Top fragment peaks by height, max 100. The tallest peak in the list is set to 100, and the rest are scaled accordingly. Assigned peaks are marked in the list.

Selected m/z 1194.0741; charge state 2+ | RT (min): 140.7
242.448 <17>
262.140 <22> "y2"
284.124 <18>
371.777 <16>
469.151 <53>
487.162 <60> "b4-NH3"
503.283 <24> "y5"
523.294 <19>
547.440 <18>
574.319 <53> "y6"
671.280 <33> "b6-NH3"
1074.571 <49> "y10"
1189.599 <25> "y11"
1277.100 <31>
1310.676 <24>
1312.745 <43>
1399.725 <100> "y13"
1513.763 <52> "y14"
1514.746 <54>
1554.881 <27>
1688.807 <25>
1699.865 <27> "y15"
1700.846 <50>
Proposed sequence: QC(+57.02)NTLAWNPLDSNWLAAGLDK
Confidence in the match: 0.90
Mods: carbamidomethylation on C2 | Elemental formula: C105H159N29O33S | Monoisotopic mass: 2386.1376 Da | Mass error: -1.6 ppm | Cleavages seen: 8 of 20 | Source protein: GATOR2 complex protein MIOS (MIOS, Q9NXC5) | Residues: 115-135 | Observed mass: 2386.134 Da

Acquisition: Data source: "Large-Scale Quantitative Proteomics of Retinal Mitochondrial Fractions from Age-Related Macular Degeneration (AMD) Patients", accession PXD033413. organism=Homo sapiens. Recorded for this sample: material: retinal pigment epithelium, organelle-enriched fraction; clinical group: early AMD (Minnesota Grading System stage 2). Digested with trypsin. Spectrometer: Orbitrap Fusion Lumos.